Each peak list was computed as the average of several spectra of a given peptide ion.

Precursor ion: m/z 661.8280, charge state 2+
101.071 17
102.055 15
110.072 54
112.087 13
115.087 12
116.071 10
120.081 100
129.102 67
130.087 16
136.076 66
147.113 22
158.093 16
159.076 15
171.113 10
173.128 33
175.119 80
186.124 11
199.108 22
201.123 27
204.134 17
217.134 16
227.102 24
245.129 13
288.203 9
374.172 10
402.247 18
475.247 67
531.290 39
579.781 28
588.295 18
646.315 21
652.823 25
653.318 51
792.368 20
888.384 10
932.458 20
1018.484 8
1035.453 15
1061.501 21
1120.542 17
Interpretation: FPEFRDENIR
Reliability: 0.99
Explained intensity: 62%
Bonds covered: 8 of 9
From protein: ATP-dependent 6-phosphofructokinase isozyme 1 (pfkA, P0A796)
Taxon: Escherichia coli
Order taken from the database: F4-R5
Fragment assignments:
102.055 immonium E
112.087 immonium R-NH3
120.081 immonium F
158.093 y1-NH3
175.119 y1
199.108 internal PE-CO
217.134 a2
227.102 internal PE
245.129 b2
288.203 y2
374.172 b3
402.247 y3
475.247 y7++
531.290 y4
579.781 y9-NH3++
588.295 y9++
646.315 y5
652.823 prec-H2O++
653.318 prec-NH3++
792.368 b6
932.458 y7-NH3
1035.453 b8
1061.501 y8-NH3

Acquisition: Species of origin: Escherichia coli. Spectra were acquired by HCD fragmentation.